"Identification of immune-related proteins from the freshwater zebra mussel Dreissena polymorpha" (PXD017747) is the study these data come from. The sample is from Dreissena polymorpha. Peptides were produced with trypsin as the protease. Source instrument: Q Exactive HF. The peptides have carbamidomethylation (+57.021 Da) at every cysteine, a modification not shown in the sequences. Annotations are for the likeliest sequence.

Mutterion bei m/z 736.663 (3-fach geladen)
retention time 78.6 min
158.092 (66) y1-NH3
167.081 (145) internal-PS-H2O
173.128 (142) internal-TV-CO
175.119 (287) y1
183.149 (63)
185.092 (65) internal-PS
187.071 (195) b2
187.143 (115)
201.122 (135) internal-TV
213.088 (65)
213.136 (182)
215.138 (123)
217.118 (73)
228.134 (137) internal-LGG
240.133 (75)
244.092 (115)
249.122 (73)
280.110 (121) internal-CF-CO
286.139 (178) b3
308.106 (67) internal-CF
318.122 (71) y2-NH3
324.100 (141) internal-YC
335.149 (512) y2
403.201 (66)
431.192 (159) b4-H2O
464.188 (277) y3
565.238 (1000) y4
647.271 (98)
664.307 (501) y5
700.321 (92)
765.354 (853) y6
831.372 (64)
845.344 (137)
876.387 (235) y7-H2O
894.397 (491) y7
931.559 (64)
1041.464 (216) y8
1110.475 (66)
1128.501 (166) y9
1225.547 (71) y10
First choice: EGVYCFLGGPSFETVTECR [0.99]
Formula: C96H142N24O32S2
Calculated monoisotopic mass: 2206.9663 Da
Cleavages seen: 12 of 18
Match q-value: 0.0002
Measured neutral mass: 2206.967 Da